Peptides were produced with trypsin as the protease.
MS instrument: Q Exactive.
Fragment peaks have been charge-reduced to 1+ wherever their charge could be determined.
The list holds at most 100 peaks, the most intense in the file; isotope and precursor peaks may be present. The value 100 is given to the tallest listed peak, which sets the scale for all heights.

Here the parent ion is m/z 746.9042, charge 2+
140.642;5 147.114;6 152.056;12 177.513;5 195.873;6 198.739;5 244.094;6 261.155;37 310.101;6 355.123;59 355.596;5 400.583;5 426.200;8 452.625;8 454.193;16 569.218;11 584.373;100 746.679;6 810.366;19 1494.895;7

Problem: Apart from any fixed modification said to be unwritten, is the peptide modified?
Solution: Yes - cyclisation to pyroglutamate on the N-terminus.

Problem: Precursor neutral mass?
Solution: 1491.794 Da = 2 × (m/z − 1.00728).

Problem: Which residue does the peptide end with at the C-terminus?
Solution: Lysine (K).

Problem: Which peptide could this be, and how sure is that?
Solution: [Gln->pyro-Glu]-QDQVDQLVPLINK
Conf.: near certain
Competing matches: -

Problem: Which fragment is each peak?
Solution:
147.114  y1
244.094  internal DQ
261.155  y2
355.123  b3
426.200  a4
454.193  b4
569.218  b5
584.373  y5
810.366  b7

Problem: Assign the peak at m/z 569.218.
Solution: The ion b5 accounts for m/z 569.218: the first 5 residues (QDQVD), charge 1+.